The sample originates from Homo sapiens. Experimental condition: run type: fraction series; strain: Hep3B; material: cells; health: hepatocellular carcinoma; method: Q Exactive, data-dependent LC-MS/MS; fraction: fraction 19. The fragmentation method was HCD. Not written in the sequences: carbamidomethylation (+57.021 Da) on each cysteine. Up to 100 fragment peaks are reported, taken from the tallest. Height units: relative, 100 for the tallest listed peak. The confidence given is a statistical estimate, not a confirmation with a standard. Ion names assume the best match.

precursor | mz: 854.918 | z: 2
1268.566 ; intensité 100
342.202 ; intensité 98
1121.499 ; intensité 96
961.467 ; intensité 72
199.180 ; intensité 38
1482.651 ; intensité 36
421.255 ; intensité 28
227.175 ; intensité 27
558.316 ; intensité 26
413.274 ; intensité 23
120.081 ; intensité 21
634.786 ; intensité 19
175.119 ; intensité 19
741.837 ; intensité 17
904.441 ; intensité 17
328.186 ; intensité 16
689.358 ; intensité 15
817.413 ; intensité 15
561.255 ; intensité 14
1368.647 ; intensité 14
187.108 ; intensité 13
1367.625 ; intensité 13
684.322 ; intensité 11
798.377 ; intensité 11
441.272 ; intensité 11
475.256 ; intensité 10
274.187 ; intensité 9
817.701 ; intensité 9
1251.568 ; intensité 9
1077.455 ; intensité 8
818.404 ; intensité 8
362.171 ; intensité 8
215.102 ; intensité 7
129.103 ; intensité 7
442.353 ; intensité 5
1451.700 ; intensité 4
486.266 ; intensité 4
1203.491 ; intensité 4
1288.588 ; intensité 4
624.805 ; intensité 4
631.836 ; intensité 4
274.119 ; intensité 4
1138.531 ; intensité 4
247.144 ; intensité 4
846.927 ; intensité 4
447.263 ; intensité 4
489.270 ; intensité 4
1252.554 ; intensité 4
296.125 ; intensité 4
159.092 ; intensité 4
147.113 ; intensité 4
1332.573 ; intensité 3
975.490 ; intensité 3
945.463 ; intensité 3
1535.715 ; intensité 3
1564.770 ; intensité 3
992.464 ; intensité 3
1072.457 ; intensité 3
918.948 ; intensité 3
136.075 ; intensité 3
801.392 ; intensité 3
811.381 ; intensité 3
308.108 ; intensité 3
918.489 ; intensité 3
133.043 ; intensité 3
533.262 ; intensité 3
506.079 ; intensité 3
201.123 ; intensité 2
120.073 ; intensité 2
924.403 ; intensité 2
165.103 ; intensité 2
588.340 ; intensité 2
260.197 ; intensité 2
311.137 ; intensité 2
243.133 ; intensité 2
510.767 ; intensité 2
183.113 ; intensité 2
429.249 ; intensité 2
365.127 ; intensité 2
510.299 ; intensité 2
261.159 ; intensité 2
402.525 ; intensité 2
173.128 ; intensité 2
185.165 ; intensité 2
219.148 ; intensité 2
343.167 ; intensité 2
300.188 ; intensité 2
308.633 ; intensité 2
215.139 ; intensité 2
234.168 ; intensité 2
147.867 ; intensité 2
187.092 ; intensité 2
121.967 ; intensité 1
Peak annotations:
y_1+	175.119
y_2+	274.187
y_3+	421.255
y_4+	558.316
y_5+	689.358
y_6+	817.413
y_7+	904.441
y_8+	961.467
y_9+	1121.499
y_9++	561.255
y_10+	1268.566
y_10++	634.786
y_11+	1367.625
y_11++	684.322
y_12+	1482.651
y_12++	741.837
y_13++	798.377
b_2+	227.175
b_3+	342.202
b_4+	441.272
b_5+	588.340
b_11+	1288.588
a_2+	199.180
a_4+	413.274
internal DV-CO	187.108
internal DV	215.102
internal VF-CO	219.148
internal VF	247.144
internal FC	308.108
internal LDV	328.186
internal DVF	362.171
internal FCG	365.127
internal LDVF	475.256
imm F	120.081
imm C(cam)	133.043
Peptide matches:
- ILDVFCGSQMHFVR [99%]
Theoretical neutral mass: 1707.8225 Da